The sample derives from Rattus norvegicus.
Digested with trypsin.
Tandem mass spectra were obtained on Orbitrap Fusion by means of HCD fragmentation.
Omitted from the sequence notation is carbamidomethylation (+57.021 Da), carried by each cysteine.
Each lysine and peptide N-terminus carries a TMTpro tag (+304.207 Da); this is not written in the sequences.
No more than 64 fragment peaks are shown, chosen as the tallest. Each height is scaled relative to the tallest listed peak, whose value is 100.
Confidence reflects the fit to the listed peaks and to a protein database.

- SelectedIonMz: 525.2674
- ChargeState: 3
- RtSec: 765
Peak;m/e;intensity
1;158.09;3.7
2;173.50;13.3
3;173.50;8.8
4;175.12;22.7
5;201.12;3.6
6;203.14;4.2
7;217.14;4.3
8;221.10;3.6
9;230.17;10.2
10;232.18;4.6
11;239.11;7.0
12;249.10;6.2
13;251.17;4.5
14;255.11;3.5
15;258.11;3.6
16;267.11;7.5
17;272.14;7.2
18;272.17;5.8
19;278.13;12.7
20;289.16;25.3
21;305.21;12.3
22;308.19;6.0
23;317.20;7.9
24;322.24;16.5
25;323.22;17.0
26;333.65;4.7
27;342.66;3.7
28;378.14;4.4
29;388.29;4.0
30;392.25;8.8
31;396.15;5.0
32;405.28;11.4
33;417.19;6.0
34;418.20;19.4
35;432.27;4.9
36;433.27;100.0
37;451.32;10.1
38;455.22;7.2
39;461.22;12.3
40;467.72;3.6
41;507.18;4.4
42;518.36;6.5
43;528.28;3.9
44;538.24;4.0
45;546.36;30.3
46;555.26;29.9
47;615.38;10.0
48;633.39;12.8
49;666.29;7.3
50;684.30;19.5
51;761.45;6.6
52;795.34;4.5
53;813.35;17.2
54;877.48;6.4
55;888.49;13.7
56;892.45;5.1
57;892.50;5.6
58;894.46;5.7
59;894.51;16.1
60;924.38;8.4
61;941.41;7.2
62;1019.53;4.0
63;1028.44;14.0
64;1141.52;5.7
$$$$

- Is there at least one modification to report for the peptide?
  No.

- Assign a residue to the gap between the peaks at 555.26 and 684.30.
  For a gap of 129.04, the match is glutamate (E), with residue mass 129.04.

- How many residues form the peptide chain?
  Its length is 10 residues.

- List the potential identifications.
  * QISQEEHENR, probability 99%

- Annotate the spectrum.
  175.12  y1
289.16  y2
418.20  y3
555.26  y4
278.13  y4++
684.30  y5
342.66  y5++
813.35  y6
941.41  y7
1028.44  y8
1141.52  y9
433.27  b1
546.36  b2
633.39  b3
761.45  b4
1019.53  b6
158.09  y1-NH3
272.14  y2-NH3
538.24  y4-NH3
666.29  y5-H2O
333.65  y5-H2O++
795.34  y6-H2O
924.38  y7-NH3
615.38  b3-H2O
405.28  a1
518.36  a2
201.12  internal IS
239.11  internal EH-CO
249.10  internal EH-H2O
258.11  internal QE
267.11  internal EH
378.14  internal EEH-H2O
396.15  internal EEH
305.21  tag ion